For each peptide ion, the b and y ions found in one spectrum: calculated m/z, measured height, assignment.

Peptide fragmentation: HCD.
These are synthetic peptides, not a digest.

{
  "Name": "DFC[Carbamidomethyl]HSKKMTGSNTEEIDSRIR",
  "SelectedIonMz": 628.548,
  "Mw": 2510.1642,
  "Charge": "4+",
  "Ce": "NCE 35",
  "peak_mz": [266.17, 739.37, 175.12, 688.84, 804.89, 531.34, 697.02, 660.33, 750.36, 380.23, 559.79, 616.82, 444.75, 622.32, 452.21, 651.33, 868.93, 263.10, 288.20, 423.13, 509.27, 976.50, 517.73, 560.19, 568.25, 579.62, 646.36, 647.22, 932.98, 323.69, 775.32],
  "ab": [100, 76, 63, 57, 31, 20, 19, 17, 15, 13, 13, 13, 11, 11, 9, 9, 9, 7, 7, 7, 7, 7, 6, 6, 6, 6, 6, 6, 6, 4, 4],
  "label": ["y4^2", "y13^2", "y1", "y12^2", "y14^2", "y4", "y18^3", "y11^2", "y19^3", "y6^2", "y9^2", "y10^2", "y7^2", "y16^3", "b7^2", "y17^3", "y15^2", "b2", "y2", "b3", "y8^2", "y17^2", "b8^2", "b4", "b9^2", "y15^3", "y5", "b5", "y16^2", "y5^2", "b6"]
}

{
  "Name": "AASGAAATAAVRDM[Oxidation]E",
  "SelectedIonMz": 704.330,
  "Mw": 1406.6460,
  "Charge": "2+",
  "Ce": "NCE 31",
  "peak_mz": [908.41, 979.45, 1050.49, 358.17, 807.37, 736.33, 429.21, 287.14, 566.22, 665.29, 500.25, 672.33, 143.08, 601.29, 743.37, 1121.53, 1178.55, 230.11, 1265.58, 410.12, 998.54, 295.10, 633.29, 1113.56, 148.06, 842.44],
  "ab": [100, 87, 66, 64, 63, 53, 45, 43, 32, 26, 19, 17, 16, 16, 16, 11, 11, 9, 7, 5, 4, 3, 2, 2, 1, 1],
  "label": ["y8", "y9", "y10", "b5", "y7", "y6", "b6", "b4", "y4", "y5", "b7", "b9", "b2", "b8", "b10", "y11", "y12", "b3", "y13", "y3", "b12", "y2", "y13^2", "b13", "y1", "b11"]
}

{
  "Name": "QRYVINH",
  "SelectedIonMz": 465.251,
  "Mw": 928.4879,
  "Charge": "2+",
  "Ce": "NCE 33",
  "peak_mz": [156.08, 774.43, 660.38, 547.30, 448.23, 270.12, 285.17, 383.20, 645.34],
  "ab": [100, 40, 22, 16, 14, 11, 6, 3, 3],
  "label": ["y1", "b6", "b5", "b4", "b3", "y2", "b2", "y3", "y5"]
}

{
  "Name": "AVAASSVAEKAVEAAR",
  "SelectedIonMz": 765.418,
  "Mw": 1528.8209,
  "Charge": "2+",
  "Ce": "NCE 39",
  "peak_mz": [171.11, 944.52, 242.15, 744.44, 1217.65, 616.34, 1130.62, 175.12, 873.48, 317.19, 1043.58, 313.19, 1359.72, 1288.69, 545.30, 446.24, 400.22, 609.33, 487.25, 565.81, 472.76, 522.30, 586.32, 680.36, 246.16],
  "ab": [100, 93, 90, 54, 51, 47, 42, 41, 39, 31, 31, 23, 23, 17, 16, 15, 11, 10, 7, 7, 5, 5, 5, 5, 3],
  "label": ["b2", "y9", "b3", "y7", "y12", "y6", "y11", "y1", "y8", "y3", "y10", "b4", "y14", "y13", "y5", "y4", "b5", "y12^2", "b6", "y11^2", "y9^2", "y10^2", "b7", "y14^2", "y2"]
}